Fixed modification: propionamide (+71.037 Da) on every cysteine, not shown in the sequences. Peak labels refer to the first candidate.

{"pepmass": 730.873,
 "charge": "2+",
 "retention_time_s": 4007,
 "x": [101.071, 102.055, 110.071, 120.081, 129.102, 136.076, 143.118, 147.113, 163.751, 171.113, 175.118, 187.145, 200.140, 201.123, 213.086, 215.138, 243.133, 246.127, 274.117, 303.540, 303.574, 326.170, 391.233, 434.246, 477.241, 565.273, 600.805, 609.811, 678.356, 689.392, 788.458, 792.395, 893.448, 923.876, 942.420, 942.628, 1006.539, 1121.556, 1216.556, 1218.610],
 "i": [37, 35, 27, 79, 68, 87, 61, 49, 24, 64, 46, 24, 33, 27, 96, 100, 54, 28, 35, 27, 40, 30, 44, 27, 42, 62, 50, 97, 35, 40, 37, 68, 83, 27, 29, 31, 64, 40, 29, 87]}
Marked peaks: 102.055 imm(E) | 175.118 y1 | 213.086 internal PD | 215.138 a2 | 243.133 b2 | 326.170 internal PDL | 565.273 y5 | 600.805 y11-H2O²⁺ | 609.811 y11²⁺ | 678.356 y6 | 792.395 y7 | 893.448 y8 | 1006.539 y9 | 1121.556 y10 | 1218.610 y11
Interpretation: LEPDLTNLMATSR
ID confidence: 0.99
Other candidates: none found
Modifications: none
Calculated monoisotopic mass: 1459.7341 Da
Backbone bonds with an ion: 8 of 12
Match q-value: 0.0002
Protein's organism: Bos taurus
Residues whose order the peaks leave open: L1-E2, M9-S12

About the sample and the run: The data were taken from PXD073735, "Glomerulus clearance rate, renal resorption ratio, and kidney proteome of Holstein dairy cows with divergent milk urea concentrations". The biological source of the sample is Bos taurus. Sample conditions: strain: German Holstein; material: kidney cortex and medulla; medium: total mixed ration, 15% crude protein. Cleavage enzyme: trypsin. The experiment used Q Exactive HF as its mass spectrometer.